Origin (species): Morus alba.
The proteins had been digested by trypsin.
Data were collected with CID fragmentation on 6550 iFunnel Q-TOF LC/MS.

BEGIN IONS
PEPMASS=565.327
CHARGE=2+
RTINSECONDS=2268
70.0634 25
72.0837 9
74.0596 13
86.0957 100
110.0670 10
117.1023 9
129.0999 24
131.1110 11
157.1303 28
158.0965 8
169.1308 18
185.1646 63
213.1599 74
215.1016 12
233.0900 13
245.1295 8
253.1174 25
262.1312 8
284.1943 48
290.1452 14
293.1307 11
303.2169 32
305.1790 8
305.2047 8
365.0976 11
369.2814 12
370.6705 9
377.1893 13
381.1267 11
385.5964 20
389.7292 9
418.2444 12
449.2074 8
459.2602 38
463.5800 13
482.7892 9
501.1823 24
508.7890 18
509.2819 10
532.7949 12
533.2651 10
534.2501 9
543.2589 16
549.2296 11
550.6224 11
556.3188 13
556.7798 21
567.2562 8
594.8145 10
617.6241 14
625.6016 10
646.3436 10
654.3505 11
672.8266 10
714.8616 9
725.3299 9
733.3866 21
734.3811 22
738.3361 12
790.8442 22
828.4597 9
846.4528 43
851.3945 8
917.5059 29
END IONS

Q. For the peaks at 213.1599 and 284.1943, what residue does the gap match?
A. Subtraction gives 71.0344, which matches the residue mass of alanine (A) (71.0371).

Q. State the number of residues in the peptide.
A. Residues: 10.

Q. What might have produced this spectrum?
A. IVAISLDDRK
ID confidence: 0.90
Close rivals: n/a

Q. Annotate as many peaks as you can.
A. 72.08 immonium V, 86.10 immonium L/I, 185.16 a2, 213.16 b2, 284.19 b3, 303.22 y2, 418.24 y3, 459.26 y8^2, 508.79 y9^2, 533.27 y4, 556.32 prec-H2O^2, 646.34 y5, 733.39 y6, 828.46 y7-H2O, 846.45 y7, 917.51 y8

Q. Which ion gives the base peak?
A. m/z: 86.0957 | Ion: immonium L/I | Description: the immonium ion of leucine or isoleucine